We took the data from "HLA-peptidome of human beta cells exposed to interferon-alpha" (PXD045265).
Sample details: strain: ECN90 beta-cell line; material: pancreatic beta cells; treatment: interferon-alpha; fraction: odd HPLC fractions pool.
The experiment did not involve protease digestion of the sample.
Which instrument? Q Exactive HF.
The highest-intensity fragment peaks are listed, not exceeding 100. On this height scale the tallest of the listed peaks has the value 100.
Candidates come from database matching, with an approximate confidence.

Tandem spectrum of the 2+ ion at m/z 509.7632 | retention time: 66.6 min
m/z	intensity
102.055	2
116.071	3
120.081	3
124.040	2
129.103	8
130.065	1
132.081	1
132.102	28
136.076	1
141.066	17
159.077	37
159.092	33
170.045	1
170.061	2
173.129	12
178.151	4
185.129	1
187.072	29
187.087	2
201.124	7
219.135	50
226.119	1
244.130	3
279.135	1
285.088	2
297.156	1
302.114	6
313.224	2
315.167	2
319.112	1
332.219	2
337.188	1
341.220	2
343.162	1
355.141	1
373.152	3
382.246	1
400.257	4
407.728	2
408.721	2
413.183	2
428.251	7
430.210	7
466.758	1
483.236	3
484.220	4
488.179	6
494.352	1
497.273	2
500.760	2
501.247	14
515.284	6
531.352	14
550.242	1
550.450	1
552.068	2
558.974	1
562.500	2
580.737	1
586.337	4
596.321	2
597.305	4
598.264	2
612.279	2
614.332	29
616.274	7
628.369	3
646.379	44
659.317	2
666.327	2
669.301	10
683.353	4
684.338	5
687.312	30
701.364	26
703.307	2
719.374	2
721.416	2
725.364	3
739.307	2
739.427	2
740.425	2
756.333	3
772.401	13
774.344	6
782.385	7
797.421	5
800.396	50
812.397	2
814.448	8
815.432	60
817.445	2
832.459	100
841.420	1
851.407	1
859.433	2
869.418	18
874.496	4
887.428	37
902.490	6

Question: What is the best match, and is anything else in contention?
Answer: GEWDKALSI - very high, 99%

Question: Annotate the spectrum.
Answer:
102.055 → imm. E
132.102 → y1
159.077 → a2
159.092 → imm. W
185.129 → int. AL
187.072 → b2
201.124 → y2-H2O
219.135 → y2
244.130 → int. DK
302.114 → int. WD
313.224 → int. KAL
315.167 → int. DKA
332.219 → y3
355.141 → b3-H2O
373.152 → b3
400.257 → int. KALS
407.728 → y7-H2O 2+
428.251 → int. DKAL
430.210 → int. WDK
488.179 → b4
500.760 → p-H2O 2+
501.247 → p-NH3 2+
531.352 → y5
598.264 → b5-H2O
616.274 → b5
628.369 → y6-H2O
646.379 → y6
659.317 → a6
669.301 → b6-H2O
687.312 → b6
772.401 → a7
782.385 → b7-H2O
800.396 → b7
814.448 → y7-H2O
815.432 → y7-NH3
832.459 → y7
859.433 → a8
869.418 → b8-H2O
887.428 → b8

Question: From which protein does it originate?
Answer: WD repeat-containing protein 17 (WDR17, Q8IZU2), residues 843 to 851.

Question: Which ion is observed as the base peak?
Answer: Identity of m/z 832.459: y7 - the last 7 residues (WDKALSI), charge 1+.

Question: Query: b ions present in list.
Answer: b2, b3, b4, b5, b6, b7 and b8.